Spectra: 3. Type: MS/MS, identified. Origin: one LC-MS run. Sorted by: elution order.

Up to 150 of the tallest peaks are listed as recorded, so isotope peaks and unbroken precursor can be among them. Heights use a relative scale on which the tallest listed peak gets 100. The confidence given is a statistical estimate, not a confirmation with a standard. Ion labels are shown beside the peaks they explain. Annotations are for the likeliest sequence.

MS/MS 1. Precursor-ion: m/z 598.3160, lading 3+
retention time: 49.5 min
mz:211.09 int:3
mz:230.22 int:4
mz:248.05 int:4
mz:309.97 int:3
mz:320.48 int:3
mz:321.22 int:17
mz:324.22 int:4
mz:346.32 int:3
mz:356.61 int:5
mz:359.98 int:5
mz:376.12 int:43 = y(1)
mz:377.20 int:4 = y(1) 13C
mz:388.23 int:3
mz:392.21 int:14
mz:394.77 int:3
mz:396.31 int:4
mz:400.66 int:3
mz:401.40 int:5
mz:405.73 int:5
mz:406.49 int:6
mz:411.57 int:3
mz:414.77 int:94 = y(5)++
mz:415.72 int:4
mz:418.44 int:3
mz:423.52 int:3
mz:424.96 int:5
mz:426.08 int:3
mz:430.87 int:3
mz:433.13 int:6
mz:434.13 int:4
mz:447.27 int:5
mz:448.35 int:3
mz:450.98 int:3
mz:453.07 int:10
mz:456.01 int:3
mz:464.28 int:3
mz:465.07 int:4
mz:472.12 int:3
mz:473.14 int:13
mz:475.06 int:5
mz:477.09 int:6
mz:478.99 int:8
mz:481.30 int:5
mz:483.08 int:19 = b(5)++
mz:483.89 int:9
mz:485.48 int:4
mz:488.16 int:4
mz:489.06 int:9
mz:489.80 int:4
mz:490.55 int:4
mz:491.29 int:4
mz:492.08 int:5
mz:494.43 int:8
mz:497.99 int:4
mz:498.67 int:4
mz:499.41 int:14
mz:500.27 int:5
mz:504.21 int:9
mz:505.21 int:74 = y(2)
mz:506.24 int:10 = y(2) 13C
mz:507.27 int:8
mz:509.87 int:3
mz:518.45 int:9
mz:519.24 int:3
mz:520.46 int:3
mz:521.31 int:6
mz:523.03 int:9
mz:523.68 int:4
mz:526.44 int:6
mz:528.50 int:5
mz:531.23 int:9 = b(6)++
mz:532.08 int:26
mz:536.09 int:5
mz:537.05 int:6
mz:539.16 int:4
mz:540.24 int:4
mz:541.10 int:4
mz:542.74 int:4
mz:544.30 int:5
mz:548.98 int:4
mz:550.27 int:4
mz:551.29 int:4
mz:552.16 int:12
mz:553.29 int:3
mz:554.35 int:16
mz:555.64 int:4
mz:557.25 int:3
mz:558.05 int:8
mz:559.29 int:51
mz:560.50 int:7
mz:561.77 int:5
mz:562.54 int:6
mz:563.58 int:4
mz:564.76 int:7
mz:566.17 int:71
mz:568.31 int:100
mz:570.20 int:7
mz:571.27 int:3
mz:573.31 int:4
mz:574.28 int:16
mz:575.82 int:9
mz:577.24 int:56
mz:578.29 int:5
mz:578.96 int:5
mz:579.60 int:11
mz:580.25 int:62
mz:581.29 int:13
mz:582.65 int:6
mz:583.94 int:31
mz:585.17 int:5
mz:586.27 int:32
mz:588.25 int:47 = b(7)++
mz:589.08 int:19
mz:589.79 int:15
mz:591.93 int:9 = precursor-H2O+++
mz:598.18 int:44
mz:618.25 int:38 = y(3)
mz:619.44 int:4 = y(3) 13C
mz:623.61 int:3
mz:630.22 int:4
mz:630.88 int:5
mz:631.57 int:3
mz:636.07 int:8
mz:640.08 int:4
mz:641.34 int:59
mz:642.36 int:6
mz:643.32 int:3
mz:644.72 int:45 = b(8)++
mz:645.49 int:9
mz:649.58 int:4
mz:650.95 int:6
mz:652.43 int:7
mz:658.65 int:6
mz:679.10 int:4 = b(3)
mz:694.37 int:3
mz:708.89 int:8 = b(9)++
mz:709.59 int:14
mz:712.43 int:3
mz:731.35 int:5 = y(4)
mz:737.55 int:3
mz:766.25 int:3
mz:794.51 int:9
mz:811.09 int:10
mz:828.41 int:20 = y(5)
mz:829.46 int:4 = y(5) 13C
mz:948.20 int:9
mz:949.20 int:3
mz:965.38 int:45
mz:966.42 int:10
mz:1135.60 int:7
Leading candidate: [TMT6plex]-EC[Carbamidomethyl]C[Carbamidomethyl]DK[Acetyl]PLLEK[TMT6plex] at M+1, probability 85%
Mods: a TMT 6/10/11-plex tag on the N-terminus, carbamidomethylation on C2, carbamidomethylation on C3, acetylation on K5 and a TMT 6/10/11-plex tag on K10
Explained intensity: 25%

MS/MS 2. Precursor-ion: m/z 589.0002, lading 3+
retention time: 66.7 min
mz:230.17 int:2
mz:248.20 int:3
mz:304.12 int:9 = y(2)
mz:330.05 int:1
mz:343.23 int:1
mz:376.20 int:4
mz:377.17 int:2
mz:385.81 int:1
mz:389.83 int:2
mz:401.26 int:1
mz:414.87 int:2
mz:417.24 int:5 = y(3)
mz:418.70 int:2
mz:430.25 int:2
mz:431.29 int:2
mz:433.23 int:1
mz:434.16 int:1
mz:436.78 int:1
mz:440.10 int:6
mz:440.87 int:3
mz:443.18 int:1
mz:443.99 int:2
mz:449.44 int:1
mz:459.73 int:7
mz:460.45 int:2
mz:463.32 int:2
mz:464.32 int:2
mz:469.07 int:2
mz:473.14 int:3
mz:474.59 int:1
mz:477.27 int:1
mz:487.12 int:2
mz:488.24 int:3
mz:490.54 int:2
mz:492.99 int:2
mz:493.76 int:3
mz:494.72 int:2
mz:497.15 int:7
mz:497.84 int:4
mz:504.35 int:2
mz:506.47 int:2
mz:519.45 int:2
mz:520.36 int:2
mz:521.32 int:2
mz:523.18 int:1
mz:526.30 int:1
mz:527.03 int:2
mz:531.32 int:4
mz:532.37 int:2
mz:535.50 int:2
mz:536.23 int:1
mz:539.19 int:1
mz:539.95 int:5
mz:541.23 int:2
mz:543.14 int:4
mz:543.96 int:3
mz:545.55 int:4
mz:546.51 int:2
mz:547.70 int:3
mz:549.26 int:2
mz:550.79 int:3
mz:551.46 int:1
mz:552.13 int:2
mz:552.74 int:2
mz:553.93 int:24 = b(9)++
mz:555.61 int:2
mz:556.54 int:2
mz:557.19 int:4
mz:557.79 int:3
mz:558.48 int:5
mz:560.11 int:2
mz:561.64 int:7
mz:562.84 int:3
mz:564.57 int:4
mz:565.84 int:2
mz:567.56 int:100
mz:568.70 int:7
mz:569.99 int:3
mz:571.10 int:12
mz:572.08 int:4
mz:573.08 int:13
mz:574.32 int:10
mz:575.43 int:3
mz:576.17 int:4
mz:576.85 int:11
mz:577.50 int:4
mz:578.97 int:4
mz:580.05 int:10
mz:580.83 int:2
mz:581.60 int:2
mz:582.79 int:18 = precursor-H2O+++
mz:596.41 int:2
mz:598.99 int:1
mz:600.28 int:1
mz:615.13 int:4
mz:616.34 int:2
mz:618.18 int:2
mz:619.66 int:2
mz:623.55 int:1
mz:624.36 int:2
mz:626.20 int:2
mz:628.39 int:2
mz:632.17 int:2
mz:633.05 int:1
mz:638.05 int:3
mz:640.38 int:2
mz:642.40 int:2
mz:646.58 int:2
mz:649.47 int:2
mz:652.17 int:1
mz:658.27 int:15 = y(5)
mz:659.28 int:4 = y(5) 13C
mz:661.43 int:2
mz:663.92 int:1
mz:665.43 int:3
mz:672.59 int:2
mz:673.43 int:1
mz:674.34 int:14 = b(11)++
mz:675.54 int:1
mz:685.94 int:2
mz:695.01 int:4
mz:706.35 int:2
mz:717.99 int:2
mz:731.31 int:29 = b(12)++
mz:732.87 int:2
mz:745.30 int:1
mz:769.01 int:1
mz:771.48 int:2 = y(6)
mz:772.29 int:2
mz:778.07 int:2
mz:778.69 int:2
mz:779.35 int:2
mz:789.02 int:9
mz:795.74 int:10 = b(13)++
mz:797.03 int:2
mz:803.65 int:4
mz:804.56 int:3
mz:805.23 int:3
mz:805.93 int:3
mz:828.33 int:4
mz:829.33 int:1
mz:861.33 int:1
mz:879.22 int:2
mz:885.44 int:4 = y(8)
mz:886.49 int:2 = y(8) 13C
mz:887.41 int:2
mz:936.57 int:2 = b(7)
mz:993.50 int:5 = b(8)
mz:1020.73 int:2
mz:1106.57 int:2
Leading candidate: [TMT6plex]-SVAQYTGGIAK[Acetyl]LER at M+1, probability 99%
Mods: a TMT 6/10/11-plex tag on the N-terminus and acetylation on K11
Explained intensity: 23%

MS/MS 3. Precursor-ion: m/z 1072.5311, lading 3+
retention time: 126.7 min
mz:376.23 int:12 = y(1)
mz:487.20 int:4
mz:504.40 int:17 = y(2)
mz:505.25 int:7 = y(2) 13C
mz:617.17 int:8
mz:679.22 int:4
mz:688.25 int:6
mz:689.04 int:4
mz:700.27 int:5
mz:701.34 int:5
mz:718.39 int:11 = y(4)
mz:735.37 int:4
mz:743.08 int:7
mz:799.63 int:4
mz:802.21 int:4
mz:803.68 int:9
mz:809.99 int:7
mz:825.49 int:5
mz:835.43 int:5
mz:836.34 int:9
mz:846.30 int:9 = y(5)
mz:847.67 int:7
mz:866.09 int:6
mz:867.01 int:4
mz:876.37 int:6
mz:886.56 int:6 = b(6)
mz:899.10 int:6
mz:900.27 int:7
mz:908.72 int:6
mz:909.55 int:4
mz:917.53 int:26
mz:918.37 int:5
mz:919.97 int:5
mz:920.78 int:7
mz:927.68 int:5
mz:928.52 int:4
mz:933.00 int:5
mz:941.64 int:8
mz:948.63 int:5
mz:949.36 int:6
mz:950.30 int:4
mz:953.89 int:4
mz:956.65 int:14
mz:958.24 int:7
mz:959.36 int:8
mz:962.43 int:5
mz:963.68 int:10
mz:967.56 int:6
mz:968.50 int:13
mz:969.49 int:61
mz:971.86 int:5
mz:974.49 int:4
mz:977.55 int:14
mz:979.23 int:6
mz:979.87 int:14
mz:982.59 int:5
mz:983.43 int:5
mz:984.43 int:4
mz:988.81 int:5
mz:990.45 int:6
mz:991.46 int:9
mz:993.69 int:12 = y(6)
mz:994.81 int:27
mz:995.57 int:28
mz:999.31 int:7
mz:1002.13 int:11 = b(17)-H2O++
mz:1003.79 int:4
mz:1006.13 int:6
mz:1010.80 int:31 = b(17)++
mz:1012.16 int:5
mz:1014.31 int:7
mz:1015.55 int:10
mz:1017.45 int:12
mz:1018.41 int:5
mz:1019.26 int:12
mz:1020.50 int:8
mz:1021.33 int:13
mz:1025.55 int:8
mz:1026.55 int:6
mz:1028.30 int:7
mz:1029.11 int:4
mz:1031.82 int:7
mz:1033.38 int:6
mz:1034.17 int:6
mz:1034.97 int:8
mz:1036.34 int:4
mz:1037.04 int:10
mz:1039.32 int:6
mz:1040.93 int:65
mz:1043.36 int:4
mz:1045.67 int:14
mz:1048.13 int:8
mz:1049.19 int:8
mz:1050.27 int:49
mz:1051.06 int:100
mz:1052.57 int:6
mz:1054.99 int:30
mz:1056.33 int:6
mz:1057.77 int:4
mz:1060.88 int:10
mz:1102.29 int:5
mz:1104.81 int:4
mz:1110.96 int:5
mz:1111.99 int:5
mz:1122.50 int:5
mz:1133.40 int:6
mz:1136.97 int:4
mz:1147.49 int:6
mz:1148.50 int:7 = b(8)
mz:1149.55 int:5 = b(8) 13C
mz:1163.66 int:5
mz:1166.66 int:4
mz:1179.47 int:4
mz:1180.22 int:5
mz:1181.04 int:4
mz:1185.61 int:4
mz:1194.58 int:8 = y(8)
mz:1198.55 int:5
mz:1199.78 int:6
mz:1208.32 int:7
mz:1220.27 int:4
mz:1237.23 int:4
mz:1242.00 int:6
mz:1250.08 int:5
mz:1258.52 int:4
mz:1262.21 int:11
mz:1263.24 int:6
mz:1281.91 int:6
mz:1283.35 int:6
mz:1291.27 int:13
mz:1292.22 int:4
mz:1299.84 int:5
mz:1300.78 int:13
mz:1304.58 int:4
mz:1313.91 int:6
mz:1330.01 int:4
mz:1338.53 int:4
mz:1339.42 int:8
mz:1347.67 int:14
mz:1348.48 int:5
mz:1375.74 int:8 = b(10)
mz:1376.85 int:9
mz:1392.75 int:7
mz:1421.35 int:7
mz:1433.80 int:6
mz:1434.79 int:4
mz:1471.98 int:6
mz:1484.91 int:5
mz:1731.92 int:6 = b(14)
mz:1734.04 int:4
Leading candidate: [TMT6plex]-LLEDGEDFNLGDALDSSNSM[Oxidation]QTIQK[TMT6plex] at M+1, probability 85%
Mods: a TMT 6/10/11-plex tag on the N-terminus, oxidation on M20 and a TMT 6/10/11-plex tag on K25
Explained intensity: 11%

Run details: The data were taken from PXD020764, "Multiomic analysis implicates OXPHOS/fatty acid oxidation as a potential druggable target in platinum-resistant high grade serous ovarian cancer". The sample was prepared from Homo sapiens. Experimental condition: material: cells; health: high grade serous ovarian cancer; extract: acetyl-lysine peptide enrichment (acetylome); multiplexed conditions: cell line pairs (platinum-sensitive and resistant), carboplatin 8 h, 24 h or vehicle, plus bridge channel. The proteins underwent trypsin digestion. Precursors were fragmented using CID; instrument: Orbitrap Fusion. Fragments were measured at unit resolution, so match them within 0.5 m/z.